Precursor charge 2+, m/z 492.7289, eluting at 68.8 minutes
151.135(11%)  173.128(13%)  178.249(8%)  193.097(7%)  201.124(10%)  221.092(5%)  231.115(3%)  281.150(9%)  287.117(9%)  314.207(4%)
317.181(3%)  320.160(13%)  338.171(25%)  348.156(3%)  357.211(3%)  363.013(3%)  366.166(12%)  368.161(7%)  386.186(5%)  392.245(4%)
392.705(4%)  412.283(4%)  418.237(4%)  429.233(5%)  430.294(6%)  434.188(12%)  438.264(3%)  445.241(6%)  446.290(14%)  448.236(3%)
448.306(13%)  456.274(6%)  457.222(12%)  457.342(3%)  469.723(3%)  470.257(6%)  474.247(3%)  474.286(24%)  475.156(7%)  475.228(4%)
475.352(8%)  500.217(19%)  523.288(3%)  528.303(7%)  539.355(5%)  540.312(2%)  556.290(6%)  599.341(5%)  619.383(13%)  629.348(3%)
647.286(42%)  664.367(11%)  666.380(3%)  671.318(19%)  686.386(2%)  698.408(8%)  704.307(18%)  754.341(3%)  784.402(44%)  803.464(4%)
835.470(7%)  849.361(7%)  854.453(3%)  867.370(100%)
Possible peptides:
- VMGPDFGYV (confidence 99%)
Modifications: none | Molecular formula: C46H65N9O13S | Monoisotopic mass: 983.4423 Da | Backbone bonds with an ion: 5 of 8 | From protein: Protein-arginine deiminase type-4 (PADI4, Q9UM07) | Residues the ladder does not order: V1-M2, G3-D5
Peak annotations: 867.37 = b8; 647.29 = b6; 338.17 = y3; 500.22 = b5; 704.31 = b7; 320.16 = y3-H2O; 281.15 = y2; 849.36 = b8-H2O; 368.16 = int FGY; 754.34 = y7; 231.12 = b2
Probably mixed in: SLLDVAVHM, charge 2, m/z 492.76; its peaks: 201.12 = b2; 287.12 = y2; 314.21 = b3; 386.19 = y3; 429.23 = b4; 457.22 = y4; 528.30 = b5; 556.29 = y5; 599.34 = b6; 671.32 = y6; 698.41 = b7; 784.40 = y7; 835.47 = b8

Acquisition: Material from Homo sapiens was analysed. Experimental condition: material: CD34-enriched hematopoietic progenitor cells from mobilized blood; clinical group: benign (no hematological malignancy); extract: HLA class I peptides (W6/32 immunoaffinity); method: nano-LC-MS/MS, Orbitrap Fusion Lumos, CID, positive. Measurement was carried out with no protease digestion. Fragmentation was done with CID.